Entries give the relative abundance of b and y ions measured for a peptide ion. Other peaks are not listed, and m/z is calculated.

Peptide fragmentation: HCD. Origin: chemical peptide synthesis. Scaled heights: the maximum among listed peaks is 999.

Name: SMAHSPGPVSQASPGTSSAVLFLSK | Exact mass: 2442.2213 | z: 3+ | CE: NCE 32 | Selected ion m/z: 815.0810
| MZ | Abundance | assignment |
| :-: | :-: | :-: |
| 147.1128 | 80 | y1+ |
| 219.0798 | 50 | b2+ |
| 234.1448 | 240 | y2+ |
| 347.2289 | 170 | y3+ |
| 383.1711 | 190 | b8++ |
| 427.1758 | 170 | b4+ |
| 432.7053 | 290 | b9++ |
| 476.2213 | 180 | b10++ |
| 494.2973 | 220 | y4+ |
| 514.2078 | 420 | b5+ |
| 540.2505 | 190 | b11++ |
| 575.7691 | 230 | b12++ |
| 603.8401 | 559 | y12++ |
| 607.3813 | 260 | y5+ |
| 611.2606 | 30 | b6+ |
| 619.2852 | 70 | b13++ |
| 647.3561 | 190 | y13++ |
| 668.2820 | 340 | b7+ |
| 706.4498 | 110 | y6+ |
| 765.3348 | 40 | b8+ |
| 777.4869 | 120 | y7+ |
| 951.5510 | 210 | y9+ |
| 1052.5986 | 150 | y10+ |
| 1079.4939 | 130 | b11+ |
| 1109.6201 | 310 | y11+ |
| 1150.5310 | 150 | b12+ |
| 1206.6729 | 999 | y12+ |
| 1237.5630 | 230 | b13+ |
| 1293.7048 | 270 | y13+ |
| 1364.7421 | 80 | y14+ |

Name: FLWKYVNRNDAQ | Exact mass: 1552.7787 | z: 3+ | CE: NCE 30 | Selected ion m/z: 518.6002
| MZ | Abundance | assignment |
| :-: | :-: | :-: |
| 147.0764 | 999 | y1+ |
| 218.1135 | 110 | y2+ |
| 261.1598 | 450 | b2+ |
| 419.2365 | 30 | b6++ |
| 447.2391 | 120 | b3+ |
| 554.2807 | 330 | y9++ |
| 603.2845 | 60 | y5+ |
| 611.3300 | 50 | b9++ |
| 647.3204 | 969 | y10++ |
| 668.8435 | 789 | b10++ |
| 703.8624 | 330 | y11++ |
| 704.3621 | 529 | b11++ |
| 717.3275 | 260 | y6+ |
| 738.3973 | 90 | b5+ |
| 816.3959 | 200 | y7+ |
| 979.4592 | 569 | y8+ |
| 1107.5542 | 60 | y9+ |

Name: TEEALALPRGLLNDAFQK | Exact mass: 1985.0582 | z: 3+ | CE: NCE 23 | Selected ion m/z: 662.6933
| MZ | Abundance | assignment |
| :-: | :-: | :-: |
| 231.0975 | 529 | b2+ |
| 360.1401 | 180 | b3+ |
| 431.1772 | 170 | b4+ |
| 493.2769 | 30 | y4+ |
| 544.2613 | 90 | b5+ |
| 615.2985 | 50 | b6+ |
| 629.8488 | 210 | y11++ |
| 686.3908 | 230 | y12++ |
| 721.9094 | 679 | y13++ |
| 728.3825 | 30 | b7+ |
| 778.4514 | 370 | y14++ |
| 813.9699 | 410 | y15++ |
| 878.4912 | 999 | y16++ |
| 943.0125 | 40 | y17++ |

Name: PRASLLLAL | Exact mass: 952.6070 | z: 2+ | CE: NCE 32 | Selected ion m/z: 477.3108
| MZ | Abundance | assignment |
| :-: | :-: | :-: |
| 132.1019 | 280 | y1+ |
| 203.1390 | 310 | y2+ |
| 254.1611 | 20 | b2+ |
| 316.2231 | 10 | y3+ |
| 319.7029 | 60 | b6++ |
| 376.2449 | 20 | b7++ |
| 412.2303 | 10 | b4+ |
| 525.3143 | 210 | b5+ |
| 638.3984 | 999 | b6+ |
| 751.4825 | 689 | b7+ |
| 822.5196 | 240 | b8+ |

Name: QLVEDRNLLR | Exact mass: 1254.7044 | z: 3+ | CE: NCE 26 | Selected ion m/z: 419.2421
| MZ | Abundance | assignment |
| :-: | :-: | :-: |
| 175.1190 | 80 | y1+ |
| 242.1499 | 20 | b2+ |
| 288.2030 | 40 | y2+ |
| 336.2192 | 170 | y5++ |
| 393.7327 | 450 | y6++ |
| 401.2871 | 30 | y3+ |
| 458.2540 | 939 | y7++ |
| 507.7882 | 999 | y8++ |
| 515.3300 | 40 | y4+ |
| 564.3302 | 160 | y9++ |
| 741.3890 | 20 | b6+ |

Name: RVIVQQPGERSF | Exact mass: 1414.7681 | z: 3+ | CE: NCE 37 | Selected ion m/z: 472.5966
| MZ | Abundance | assignment |
| :-: | :-: | :-: |
| 166.0863 | 30 | y1+ |
| 234.6683 | 10 | b4++ |
| 253.1183 | 20 | y2+ |
| 256.1768 | 90 | b2+ |
| 298.6976 | 20 | b5++ |
| 346.6718 | 120 | y6++ |
| 369.2609 | 609 | b3+ |
| 409.2194 | 80 | y3+ |
| 468.3293 | 679 | b4+ |
| 538.2620 | 50 | y4+ |
| 595.2834 | 340 | y5+ |
| 596.3879 | 470 | b5+ |
| 692.3362 | 999 | y6+ |
| 724.4464 | 80 | b6+ |
| 820.3948 | 40 | y7+ |

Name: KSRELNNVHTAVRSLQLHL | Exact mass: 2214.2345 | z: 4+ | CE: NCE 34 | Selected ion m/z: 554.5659
| MZ | Abundance | assignment |
| :-: | :-: | :-: |
| 132.1019 | 490 | y1+ |
| 216.1343 | 20 | b2+ |
| 269.1608 | 769 | y2+ |
| 307.6847 | 20 | b5++ |
| 360.1966 | 20 | b9+++ |
| 364.7061 | 100 | b6++ |
| 372.2354 | 40 | b3+ |
| 382.2449 | 80 | y3+ |
| 393.8792 | 10 | b10+++ |
| 421.7276 | 410 | b7++ |
| 425.5825 | 230 | y11+++ |
| 458.6053 | 40 | y12+++ |
| 471.2618 | 290 | b8++ |
| 483.2982 | 20 | y8++ |
| 496.6196 | 30 | y13+++ |
| 501.2780 | 40 | b4+ |
| 502.6147 | 30 | b13+++ |
| 510.3035 | 70 | y4+ |
| 518.8167 | 90 | y9++ |
| 531.6254 | 20 | b14+++ |
| 539.7913 | 280 | b9++ |
| 569.3406 | 589 | y10++ |
| 572.3286 | 160 | y15+++ |
| 590.3151 | 80 | b10++ |
| 612.0062 | 999 | b16+++ |
| 614.3621 | 50 | b5+ |
| 625.8336 | 30 | b11++ |
| 637.8701 | 669 | y11++ |
| 649.7009 | 440 | b17+++ |
| 667.3765 | 30 | y17+++ |
| 675.3679 | 30 | b12++ |
| 687.4042 | 80 | y12++ |
| 695.3873 | 70 | b18+++ |
| 696.3871 | 150 | y18+++ |
| 710.4196 | 70 | y6+ |
| 728.4050 | 100 | b6+ |
| 842.4479 | 210 | b7+ |
| 853.4764 | 100 | b15++ |
| 917.5057 | 390 | b16++ |
| 941.5163 | 110 | b8+ |
| 974.0478 | 100 | b17++ |
| 1036.6262 | 30 | y9+ |
| 1137.6738 | 30 | y10+ |